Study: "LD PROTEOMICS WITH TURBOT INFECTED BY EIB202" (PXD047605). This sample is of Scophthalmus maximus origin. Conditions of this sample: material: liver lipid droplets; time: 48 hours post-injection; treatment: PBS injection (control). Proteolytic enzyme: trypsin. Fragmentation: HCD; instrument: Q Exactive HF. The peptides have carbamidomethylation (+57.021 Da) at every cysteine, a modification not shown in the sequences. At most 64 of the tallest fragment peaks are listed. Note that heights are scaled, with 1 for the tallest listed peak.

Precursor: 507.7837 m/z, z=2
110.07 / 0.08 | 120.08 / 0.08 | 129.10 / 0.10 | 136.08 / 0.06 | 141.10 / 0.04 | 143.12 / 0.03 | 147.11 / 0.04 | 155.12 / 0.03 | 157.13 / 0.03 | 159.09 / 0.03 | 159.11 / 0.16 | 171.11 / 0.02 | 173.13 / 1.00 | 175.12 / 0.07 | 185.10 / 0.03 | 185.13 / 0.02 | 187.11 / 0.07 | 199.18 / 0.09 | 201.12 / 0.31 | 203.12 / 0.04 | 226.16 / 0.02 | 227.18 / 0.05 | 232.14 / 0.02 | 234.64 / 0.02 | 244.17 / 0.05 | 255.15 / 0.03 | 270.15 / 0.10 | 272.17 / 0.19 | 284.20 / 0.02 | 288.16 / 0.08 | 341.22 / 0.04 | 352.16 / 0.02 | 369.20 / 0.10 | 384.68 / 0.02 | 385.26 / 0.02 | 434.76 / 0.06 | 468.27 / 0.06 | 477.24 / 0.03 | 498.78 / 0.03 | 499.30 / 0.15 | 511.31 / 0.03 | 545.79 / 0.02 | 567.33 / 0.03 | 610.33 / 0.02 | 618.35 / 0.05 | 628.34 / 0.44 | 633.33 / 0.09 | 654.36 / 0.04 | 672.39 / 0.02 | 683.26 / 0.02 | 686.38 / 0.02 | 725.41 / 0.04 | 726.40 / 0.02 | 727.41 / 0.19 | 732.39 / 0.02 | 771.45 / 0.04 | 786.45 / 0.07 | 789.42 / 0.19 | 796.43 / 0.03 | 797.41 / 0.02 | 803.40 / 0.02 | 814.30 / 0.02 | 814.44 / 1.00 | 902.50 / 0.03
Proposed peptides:
1. SLSVENIPR (99%)
Chemical formula: C43H75N13O15; Calculated mass: 1013.5506 Da; Matched intensity: 66%; Backbone bonds with an ion: 7 of 8
Marked peaks: 175.12 = y1; 272.17 = y2; 385.26 = y3; 499.30 = y4; 628.34 = y5; 727.41 = y6; 814.44 = y7; 201.12 = b2; 288.16 = b3; 255.15 = y2-17; 610.33 = y5-18; 796.43 = y7-18; 797.41 = y7-17; 270.15 = b3-18; 173.13 = a2; 498.78 = parent-18^2; 159.11 = int SV-28; 187.11 = int SV
Further peaks fit a co-eluting peptide: ILGVGVSTGGR, 2+, precursor 508.30. Ions: 227.18 = b2; 232.14 = y2; 284.20 = b3; 477.24 = y5; 633.33 = y7; 789.42 = y9; 902.50 = y10